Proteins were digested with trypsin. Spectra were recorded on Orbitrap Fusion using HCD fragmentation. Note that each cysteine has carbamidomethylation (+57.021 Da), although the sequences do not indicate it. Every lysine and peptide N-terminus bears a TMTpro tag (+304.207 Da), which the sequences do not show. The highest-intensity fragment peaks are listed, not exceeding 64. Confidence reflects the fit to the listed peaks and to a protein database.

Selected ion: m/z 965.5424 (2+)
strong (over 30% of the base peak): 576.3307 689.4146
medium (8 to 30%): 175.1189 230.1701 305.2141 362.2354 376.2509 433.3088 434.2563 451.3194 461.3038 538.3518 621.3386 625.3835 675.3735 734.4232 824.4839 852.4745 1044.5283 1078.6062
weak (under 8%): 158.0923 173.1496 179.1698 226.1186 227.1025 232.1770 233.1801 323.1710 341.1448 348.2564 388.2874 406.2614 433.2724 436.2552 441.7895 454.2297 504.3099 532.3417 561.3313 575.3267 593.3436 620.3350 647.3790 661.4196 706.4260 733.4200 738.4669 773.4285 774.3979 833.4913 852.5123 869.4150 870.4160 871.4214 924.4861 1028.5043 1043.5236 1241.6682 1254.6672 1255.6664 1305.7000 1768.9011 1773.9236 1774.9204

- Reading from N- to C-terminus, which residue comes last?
  Residue: lysine (K).

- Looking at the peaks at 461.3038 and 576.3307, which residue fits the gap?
  The separation is 115.0269, consistent with aspartate (D) at residue mass 115.0269.

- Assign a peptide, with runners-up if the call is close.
  1. GVDIYPENLSSK 0.99

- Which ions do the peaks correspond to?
  internal-PE (227.1025); intact tag (305.2141); internal-PEN (341.1448); b1 (362.2354); a2 (433.3088); y1 (451.3194); internal-PENL (454.2297); b2 (461.3038); y2 (538.3518); b3 (576.3307); y8^2 (621.3386); y3 (625.3835); a4 (661.4196); b4 (689.4146); y4 (738.4669); a5 (824.4839); b5 (852.4745); y5 (852.5123); y7 (1078.6062); y8 (1241.6682); b9 (1305.7000)

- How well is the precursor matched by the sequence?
  The m/z calculates to 965.5425, so the error is -0.1 ppm.

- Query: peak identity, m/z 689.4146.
  mz=689.4146; ion=b4; description=the first 4 residues (GVDI), charge 1+

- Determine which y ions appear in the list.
  y1, y2, y3, y4, y5, y7 and y8.